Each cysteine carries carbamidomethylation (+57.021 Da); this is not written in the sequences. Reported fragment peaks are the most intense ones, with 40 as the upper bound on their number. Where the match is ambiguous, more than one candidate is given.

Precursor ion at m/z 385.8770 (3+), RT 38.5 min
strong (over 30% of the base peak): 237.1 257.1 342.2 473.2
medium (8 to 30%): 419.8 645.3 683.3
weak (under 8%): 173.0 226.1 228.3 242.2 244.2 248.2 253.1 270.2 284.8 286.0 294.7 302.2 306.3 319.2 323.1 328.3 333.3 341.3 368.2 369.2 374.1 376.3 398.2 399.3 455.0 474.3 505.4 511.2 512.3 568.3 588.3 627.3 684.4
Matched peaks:
y4++	237.1
y2+	248.2
a2+	257.1
y5++	294.7
y6++	323.1
b6++	342.2
y3+	376.3
b3+	398.2
y4+	473.2
y4+ isotope	474.3
b4+	511.2
b4+ isotope	512.3
b5+	568.3
y5+	588.3
y6+	645.3
b6+	683.3
b6+ isotope	684.4
Candidate: FHLLGDPQTK
Confidence: firm
Alternatives: none found
Mods: none
Elemental formula: C53H82N14O15
Share of listed intensity explained: 80%
Backbone bonds with an ion: 6 of 9
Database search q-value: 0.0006
Precursor neutral mass: 1154.609 Da

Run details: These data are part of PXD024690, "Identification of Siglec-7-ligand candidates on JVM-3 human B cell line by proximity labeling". Sample from Homo sapiens. Peptides were produced with trypsin as the protease. MS/MS on LTQ Orbitrap Elite, fragmentation by CID. The fragment scans are low resolution (about ±0.5 m/z).